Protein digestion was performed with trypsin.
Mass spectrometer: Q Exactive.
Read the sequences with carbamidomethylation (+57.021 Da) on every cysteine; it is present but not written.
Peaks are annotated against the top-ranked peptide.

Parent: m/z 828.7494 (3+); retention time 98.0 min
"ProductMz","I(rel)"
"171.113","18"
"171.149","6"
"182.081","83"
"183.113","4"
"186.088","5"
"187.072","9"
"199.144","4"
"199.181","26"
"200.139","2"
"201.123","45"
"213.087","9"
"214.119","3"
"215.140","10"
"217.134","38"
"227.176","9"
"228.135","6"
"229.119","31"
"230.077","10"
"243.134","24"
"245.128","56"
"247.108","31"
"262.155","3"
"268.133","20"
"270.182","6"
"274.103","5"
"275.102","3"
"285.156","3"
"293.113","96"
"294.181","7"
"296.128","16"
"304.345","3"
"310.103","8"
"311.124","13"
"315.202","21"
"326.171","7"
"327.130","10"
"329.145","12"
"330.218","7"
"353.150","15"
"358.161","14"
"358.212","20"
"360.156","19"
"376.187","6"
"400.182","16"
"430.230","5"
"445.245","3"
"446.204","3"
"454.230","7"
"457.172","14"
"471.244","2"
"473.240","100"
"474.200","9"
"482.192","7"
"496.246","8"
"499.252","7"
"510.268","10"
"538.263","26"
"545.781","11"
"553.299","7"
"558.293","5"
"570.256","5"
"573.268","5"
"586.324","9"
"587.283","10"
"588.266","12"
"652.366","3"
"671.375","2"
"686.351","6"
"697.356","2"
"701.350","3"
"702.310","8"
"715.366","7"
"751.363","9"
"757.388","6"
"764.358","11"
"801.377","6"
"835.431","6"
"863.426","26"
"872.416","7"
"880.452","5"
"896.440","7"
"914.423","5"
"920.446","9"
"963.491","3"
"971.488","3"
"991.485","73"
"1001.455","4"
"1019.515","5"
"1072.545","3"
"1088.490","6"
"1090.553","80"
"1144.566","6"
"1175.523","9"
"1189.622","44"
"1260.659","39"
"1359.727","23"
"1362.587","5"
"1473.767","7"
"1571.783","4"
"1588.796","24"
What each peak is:
y1 +Y: 182.081
y2 +E: 311.124
y7: 896.440
b5: 538.263
b7 +PE: 764.358
b8 +V: 863.426
b9 +Q: 991.485
b9++: 496.246
b10 +V: 1090.553
b10++: 545.781
b11 +V: 1189.622
b12 +A: 1260.659
b13 +V: 1359.727
b14 +N: 1473.767
b15 +D: 1588.796
y2-H2O: 293.113
b10-H2O: 1072.545
b15-NH3: 1571.783
a5: 510.268
a8: 835.431
a9: 963.491
int VVA: 270.182
int AVN: 285.156
int PEV: 326.171
int NDP: 327.130
int VND: 329.145
int DLE: 358.161
int PFI: 358.212
int DPF: 360.156
int FID: 376.187
int AVND: 400.182
int PEVQ: 454.230
int IDLE: 471.244
int DPFI: 473.240
int NDPF: 474.200
int PEVQV: 553.299
int PFIDL: 586.324
int PEVQVV: 652.366
int PFIDLE: 715.366
ID: ASLEHPEVQVVAVNDPFIDLEY
How sure: 99%
Modifications: none | Calculated mass: 2483.2220 Da | Matched intensity: 57% | Cleavages seen: 12 of 21 | Measured neutral mass: 2483.226 Da | Peptide ends: one end was not made by the enzyme | Residues the ladder does not order: A1-H5, P6-E7, P16-L20